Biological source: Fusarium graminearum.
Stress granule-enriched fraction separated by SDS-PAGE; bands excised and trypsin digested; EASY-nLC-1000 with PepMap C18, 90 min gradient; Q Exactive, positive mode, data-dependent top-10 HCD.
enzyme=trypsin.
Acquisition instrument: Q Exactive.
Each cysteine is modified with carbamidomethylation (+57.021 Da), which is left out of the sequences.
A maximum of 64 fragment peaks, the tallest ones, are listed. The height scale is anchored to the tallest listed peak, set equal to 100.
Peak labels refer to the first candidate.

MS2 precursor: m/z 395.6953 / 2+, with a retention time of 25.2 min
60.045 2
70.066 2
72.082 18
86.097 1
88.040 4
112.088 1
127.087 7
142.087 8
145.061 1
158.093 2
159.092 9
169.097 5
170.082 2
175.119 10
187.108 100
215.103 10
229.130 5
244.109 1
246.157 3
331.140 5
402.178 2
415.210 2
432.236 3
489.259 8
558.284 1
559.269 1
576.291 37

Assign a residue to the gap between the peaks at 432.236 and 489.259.
Observed 57.023, residue mass 57.021, matched to glycine (G).

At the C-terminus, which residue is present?
Arginine, written R.

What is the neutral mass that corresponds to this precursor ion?
Applying (m/z − 1.00728) × 2 yields 789.376 Da.

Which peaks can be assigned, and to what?
60.045 [imm. S], 72.082 [imm. V], 88.040 [a1], 112.088 [imm. R-NH3], 145.061 [int SG], 158.093 [y1-NH3], 159.092 [imm. W], 175.119 [y1], 187.108 [a2], 215.103 [b2], 229.130 [y2-NH3], 244.109 [int GW], 246.157 [y2], 331.140 [int SGW], 402.178 [int SGWA], 415.210 [y3-NH3], 432.236 [y3], 489.259 [y4], 558.284 [y5-H2O], 559.269 [y5-NH3], 576.291 [y5]

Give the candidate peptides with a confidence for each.
DVSGWAR - 99%

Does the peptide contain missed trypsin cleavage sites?
The peptide contains none.

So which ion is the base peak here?
Ion a2 is the peak at m/z 187.108: the first 2 residues (DV), charge 1+, minus CO.

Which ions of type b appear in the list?
b2.